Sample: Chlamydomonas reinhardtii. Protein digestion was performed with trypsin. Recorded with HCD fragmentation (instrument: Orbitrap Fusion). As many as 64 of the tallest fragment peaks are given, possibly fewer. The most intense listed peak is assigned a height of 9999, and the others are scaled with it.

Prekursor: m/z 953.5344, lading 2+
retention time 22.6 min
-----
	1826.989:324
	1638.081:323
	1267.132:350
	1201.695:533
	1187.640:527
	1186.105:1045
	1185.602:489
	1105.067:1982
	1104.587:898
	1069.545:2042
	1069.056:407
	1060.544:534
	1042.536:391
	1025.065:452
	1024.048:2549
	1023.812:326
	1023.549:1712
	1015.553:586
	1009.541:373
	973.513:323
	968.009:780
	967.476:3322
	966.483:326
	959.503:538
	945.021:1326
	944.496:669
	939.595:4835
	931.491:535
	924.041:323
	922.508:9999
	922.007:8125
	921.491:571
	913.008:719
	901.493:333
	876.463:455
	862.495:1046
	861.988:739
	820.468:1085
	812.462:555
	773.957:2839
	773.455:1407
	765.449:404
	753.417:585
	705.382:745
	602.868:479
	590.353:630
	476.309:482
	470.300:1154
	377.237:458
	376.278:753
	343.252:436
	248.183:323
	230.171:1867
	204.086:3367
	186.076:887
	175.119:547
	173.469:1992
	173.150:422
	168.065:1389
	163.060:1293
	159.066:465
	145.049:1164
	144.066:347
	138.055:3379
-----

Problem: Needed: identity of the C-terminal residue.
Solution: That is lysine (K).

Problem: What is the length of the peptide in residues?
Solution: 12 amino acid residues.

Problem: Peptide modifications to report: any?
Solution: Yes, report a TMT 6/10/11-plex tag on the N-terminus and a TMT 6/10/11-plex tag on K12.

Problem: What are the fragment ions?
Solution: 376.278 -> y1 | 939.595 -> y6 | 470.300 -> y6++ | 1201.695 -> y8 | 377.237 -> b1 | 476.309 -> b2 | 590.353 -> b3 | 705.382 -> b4 | 967.476 -> b6 | 945.021 -> precursor-NH3++ | 230.171 -> tag ion

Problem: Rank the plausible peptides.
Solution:
1. [TMT6plex]-FVNDFDPNRPVK[TMT6plex] (98%)

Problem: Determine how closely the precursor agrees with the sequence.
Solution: Calculation gives m/z 953.5330, hence an error of +1.5 ppm.